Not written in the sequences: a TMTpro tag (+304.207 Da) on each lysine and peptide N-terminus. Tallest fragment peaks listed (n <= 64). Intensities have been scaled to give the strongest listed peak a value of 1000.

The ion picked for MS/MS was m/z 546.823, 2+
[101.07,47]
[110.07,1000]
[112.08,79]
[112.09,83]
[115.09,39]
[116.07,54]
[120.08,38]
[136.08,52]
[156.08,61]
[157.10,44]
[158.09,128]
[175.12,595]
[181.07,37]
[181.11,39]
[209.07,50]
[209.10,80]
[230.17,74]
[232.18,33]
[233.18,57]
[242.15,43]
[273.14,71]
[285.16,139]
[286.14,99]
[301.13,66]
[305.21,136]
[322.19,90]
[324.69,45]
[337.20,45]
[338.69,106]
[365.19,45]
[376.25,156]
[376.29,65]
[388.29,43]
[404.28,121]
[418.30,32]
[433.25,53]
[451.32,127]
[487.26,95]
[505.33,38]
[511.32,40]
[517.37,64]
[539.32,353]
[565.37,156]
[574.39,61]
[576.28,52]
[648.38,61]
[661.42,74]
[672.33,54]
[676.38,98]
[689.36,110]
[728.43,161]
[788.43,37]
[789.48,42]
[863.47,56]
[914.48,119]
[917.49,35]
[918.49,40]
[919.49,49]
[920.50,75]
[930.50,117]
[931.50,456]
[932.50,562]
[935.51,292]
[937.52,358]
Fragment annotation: {"175.12": "y1 +R", "576.28": "y5", "689.36": "y6 +L", "404.28": "b1 +V", "517.37": "b2 +L", "574.39": "b3 +G", "661.42": "b4 +S", "789.48": "b5 +Q", "158.09": "y1-NH3", "672.33": "y6-NH3", "376.29": "a1", "101.07": "immonium Q", "112.09": "immonium R-NH3", "305.21": "whole tag"}
Sequence: VLGSQER (confidence 0.99)
Formula: C40[13C]7H82N12[15N]2O15
Share of listed intensity explained: 21%
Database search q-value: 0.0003
Protein: 182 kDa tankyrase-1-binding protein (Tnks1bp1, P58871)
Protein positions: 962-968
Order taken from the database: none

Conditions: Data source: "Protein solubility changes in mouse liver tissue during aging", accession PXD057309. The biological material was derived from Mus musculus. The study examines how protein solubility changes in mouse liver with age, profiling soluble and insoluble (insolubilome) protein fractions. Liver tissue fractions from mice of different ages were TMT 18-plex labelled, pooled and fractionated, so each run holds all conditions. Conditions of this sample: run type: fraction series; material: liver; fraction: 31. Peptides were generated by digestion with trypsin. Fragmentation was carried out by HCD, with Orbitrap Exploris 480 as the instrument.